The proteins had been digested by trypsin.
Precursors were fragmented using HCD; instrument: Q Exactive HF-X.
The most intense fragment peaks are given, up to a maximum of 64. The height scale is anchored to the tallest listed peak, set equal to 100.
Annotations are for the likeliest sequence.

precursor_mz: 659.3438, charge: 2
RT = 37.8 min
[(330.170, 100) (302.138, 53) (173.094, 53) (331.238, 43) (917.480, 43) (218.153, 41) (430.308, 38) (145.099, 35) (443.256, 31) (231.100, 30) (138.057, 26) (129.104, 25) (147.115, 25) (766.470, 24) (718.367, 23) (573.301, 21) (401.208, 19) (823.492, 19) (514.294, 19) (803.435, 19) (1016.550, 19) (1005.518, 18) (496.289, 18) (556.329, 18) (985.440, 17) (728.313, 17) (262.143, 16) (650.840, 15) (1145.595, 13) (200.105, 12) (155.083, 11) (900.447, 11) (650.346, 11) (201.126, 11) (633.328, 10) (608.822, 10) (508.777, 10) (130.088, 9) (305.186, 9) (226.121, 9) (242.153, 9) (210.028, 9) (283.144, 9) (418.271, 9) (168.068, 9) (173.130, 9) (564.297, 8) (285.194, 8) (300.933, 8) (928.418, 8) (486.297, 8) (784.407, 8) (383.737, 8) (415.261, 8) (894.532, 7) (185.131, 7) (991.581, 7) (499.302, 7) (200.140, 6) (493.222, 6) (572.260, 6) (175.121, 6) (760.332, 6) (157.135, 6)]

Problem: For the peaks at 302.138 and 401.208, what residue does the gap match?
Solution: The residue mass of valine (V) is 99.068, which matches the gap of 99.070.

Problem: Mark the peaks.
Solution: y1 +K 147.115; y2 +D 262.143; y5 +NKE 633.328; y7 +GI 803.435; y8 +N 917.480; y9 +V 1016.550; y9++ 508.777; y10 +E 1145.595; y10++ 573.301; y11++ +A 608.822; b2 +TA 173.094; b3 +E 302.138; b4 +V 401.208; y1-H2O 129.104; y1-NH3 130.088; y8-NH3 900.447; y10-H2O++ 564.297; b2-H2O 155.083; a2 145.099

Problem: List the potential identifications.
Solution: TAEVNGINKEDK (0.99)

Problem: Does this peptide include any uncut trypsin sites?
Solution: missed=1; after K9.

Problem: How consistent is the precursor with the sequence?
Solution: With a calculated m/z of 659.3359, the error comes to +12.0 ppm.